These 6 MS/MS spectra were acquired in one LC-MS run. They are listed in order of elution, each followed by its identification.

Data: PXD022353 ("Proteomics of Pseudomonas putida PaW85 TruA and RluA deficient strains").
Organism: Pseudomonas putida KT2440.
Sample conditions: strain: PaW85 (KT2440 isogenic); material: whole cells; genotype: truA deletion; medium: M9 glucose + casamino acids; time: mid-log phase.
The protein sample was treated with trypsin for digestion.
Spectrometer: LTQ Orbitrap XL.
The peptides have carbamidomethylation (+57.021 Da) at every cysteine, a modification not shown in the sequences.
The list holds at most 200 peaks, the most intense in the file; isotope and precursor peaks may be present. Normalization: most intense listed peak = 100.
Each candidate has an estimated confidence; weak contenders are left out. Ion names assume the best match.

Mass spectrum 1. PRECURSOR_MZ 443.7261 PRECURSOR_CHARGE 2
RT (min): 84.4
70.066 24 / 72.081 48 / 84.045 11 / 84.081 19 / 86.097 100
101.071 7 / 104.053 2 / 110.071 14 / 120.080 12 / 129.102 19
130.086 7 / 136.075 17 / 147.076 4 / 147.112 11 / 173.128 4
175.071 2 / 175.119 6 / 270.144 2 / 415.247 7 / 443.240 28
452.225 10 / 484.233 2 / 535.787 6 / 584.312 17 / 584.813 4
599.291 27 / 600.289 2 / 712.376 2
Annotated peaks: 175.119 is y(1) | 452.225 is y(3) | 599.291 is y(4) | 712.376 is y(5) | 175.071 is b(2) | 270.144 is b(3)-H2O | 147.076 is a(2) | 86.097 is L/I immonium | 120.080 is F immonium | 136.075 is Y immonium | 600.289 is y(4) 13C
Proposed peptides:
  SSIFYNR	98%

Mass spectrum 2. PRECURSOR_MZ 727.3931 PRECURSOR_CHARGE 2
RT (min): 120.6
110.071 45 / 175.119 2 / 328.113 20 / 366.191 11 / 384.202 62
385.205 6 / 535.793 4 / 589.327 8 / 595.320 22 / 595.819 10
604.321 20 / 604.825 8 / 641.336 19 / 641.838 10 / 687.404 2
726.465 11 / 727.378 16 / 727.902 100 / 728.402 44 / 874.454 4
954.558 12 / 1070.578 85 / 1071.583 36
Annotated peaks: 175.119 is y(1) | 589.327 is y(5) | 874.454 is y(8) | 1070.578 is y(10) | 535.793 is y(10)^2 | 604.321 is y(11)^2 | 384.202 is b(3) | 595.320 is y(11)-H2O^2 | 366.191 is b(3)-H2O | 385.205 is int. VVAD | 110.071 is H immonium | 595.819 is y(11)-H2O^2 13C | 604.825 is y(11)^2 13C | 1071.583 is y(10) 13C
Proposed peptides:
  FVHPVVADALTER	90%

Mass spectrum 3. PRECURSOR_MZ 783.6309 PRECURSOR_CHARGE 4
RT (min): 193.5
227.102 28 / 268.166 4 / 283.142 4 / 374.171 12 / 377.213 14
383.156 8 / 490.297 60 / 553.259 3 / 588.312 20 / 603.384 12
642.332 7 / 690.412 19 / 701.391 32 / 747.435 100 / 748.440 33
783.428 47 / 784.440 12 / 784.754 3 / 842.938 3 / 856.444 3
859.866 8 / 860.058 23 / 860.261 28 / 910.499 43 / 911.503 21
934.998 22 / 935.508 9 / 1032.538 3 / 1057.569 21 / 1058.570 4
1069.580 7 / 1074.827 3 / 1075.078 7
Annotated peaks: 377.213 is y(3) | 490.297 is y(4) | 603.384 is y(5) | 690.412 is y(6) | 747.435 is y(7) | 910.499 is y(8) | 1057.569 is y(9) | 642.332 is y(11)^2 | 227.102 is int. PE | 374.171 is int. PEF | 748.440 is y(7) 13C | 911.503 is y(8) 13C | 1058.570 is y(9) 13C
Proposed peptides:
  ALAEAGLDYYNHNLDTSPEFYGSIITTR	90%

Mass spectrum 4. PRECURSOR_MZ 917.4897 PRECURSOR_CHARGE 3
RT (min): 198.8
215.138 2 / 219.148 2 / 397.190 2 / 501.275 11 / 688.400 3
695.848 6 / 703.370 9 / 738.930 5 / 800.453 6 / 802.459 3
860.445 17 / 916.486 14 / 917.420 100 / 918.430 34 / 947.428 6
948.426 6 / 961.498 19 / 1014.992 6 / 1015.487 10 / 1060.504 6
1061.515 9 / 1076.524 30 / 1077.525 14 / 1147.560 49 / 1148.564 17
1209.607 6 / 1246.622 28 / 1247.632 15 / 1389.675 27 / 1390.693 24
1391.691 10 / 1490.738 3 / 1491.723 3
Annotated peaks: 688.400 is y(6) | 860.445 is y(8) | 961.498 is y(9) | 1076.524 is y(10) | 1147.560 is y(11) | 1246.622 is y(12) | 800.453 is b(7) | 802.459 is b(14)^2 | 215.138 is int. IT | 1077.525 is y(10) 13C | 1148.564 is y(11) 13C | 1247.632 is y(12) 13C
Proposed peptides:
  TSKLEQLKQFTTVVADTGDLDAITR	90%

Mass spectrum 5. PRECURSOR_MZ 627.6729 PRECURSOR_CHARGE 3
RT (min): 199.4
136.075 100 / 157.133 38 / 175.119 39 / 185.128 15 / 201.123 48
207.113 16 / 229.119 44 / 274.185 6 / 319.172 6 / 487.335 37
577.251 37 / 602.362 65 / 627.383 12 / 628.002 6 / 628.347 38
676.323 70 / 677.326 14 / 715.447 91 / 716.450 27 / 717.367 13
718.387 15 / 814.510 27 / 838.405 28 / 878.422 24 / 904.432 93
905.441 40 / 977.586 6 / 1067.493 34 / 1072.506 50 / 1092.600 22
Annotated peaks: 175.119 is y(1) | 487.335 is y(4) | 602.362 is y(5) | 715.447 is y(6) | 814.510 is y(7) | 977.586 is y(8) | 1092.600 is y(9) | 577.251 is b(4) | 676.323 is b(5) | 904.432 is b(7) | 1067.493 is b(8) | 157.133 is int. LA-CO | 185.128 is int. LA | 201.123 is int. ID-CO | 229.119 is int. ID | 136.075 is Y immonium | 677.326 is b(5) 13C | 716.450 is y(6) 13C | 905.441 is b(7) 13C
Proposed peptides:
  RCPYVIDYVIDLAKR	99%

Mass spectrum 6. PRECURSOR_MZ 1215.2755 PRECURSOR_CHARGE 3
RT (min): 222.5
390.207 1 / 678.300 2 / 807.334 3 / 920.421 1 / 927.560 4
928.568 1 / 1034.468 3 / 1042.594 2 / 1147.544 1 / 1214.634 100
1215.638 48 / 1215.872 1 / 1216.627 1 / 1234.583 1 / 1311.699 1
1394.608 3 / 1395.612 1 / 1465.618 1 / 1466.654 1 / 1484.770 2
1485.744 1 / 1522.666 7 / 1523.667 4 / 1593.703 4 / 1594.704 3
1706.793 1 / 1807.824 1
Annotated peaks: 390.207 is y(3) | 678.300 is y(5) | 807.334 is y(6) | 920.421 is y(7) | 1034.468 is y(8) | 1147.544 is y(9) | 1234.583 is y(10) | 1394.608 is y(11) | 1465.618 is y(12) | 1522.666 is y(13) | 1593.703 is y(14) | 1706.793 is y(15) | 1807.824 is y(16) | 1484.770 is b(16) | 1395.612 is y(11) 13C | 1523.667 is y(13) 13C | 1594.704 is y(14) 13C
Proposed peptides:
  GKWVLTAGLGGMGGAQPLAATLAGACSLNIECQQSR	90%